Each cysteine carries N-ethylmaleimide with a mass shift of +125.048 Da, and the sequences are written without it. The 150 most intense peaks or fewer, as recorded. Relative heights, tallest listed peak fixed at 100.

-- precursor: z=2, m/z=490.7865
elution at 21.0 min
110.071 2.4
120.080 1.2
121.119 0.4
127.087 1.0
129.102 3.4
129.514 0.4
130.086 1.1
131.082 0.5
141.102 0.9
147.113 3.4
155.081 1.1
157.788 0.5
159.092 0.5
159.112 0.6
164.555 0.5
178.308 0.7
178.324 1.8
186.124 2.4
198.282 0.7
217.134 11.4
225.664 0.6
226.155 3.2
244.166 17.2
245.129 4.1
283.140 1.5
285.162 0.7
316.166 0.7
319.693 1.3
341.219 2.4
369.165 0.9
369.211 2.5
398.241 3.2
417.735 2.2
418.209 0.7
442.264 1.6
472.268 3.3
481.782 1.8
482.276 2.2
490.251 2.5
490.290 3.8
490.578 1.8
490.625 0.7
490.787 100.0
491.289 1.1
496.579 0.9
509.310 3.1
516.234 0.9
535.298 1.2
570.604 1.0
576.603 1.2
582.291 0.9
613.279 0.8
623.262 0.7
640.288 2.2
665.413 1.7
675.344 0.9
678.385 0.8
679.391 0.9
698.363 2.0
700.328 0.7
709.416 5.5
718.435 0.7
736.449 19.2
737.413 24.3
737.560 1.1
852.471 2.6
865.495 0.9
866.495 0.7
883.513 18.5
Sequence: PFARPPAPK [almost certain]
Calculated monoisotopic mass: 979.5603 Da | Backbone bonds with an ion: 7 of 8 | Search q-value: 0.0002 | Precursor neutral mass: 979.558 Da
Labelled peaks: 120.080 immonium F, 129.102 y1-18, 130.086 y1-17, 147.113 y1, 217.134 a2, 226.155 y2-18, 244.166 y2, 245.129 b2, 285.162 b5^2, 316.166 b3, 369.211 b7^2, 417.735 b8^2, 442.264 y8^2, 472.268 b4, 481.782 parent-18^2, 482.276 parent-17^2, 490.787 parent^2, 491.289 parent^2 isotope, 509.310 y5, 665.413 y6, 709.416 a7, 736.449 y7, 737.413 b7, 883.513 y8

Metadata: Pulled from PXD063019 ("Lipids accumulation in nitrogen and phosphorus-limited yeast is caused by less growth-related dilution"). Species in the dataset: Yarrowia lipolytica and Rhodotorula toruloides. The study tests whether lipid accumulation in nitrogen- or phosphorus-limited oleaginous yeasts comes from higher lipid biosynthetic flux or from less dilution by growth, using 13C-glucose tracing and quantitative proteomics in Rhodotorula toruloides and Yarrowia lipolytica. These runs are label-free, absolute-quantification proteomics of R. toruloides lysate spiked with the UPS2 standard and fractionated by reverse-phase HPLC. Sample details: strain: IFO0880; material: cells; method: label-free data-dependent acquisition, Orbitrap Fusion Lumos. Proteins were cut into peptides with trypsin. Fragmented using HCD.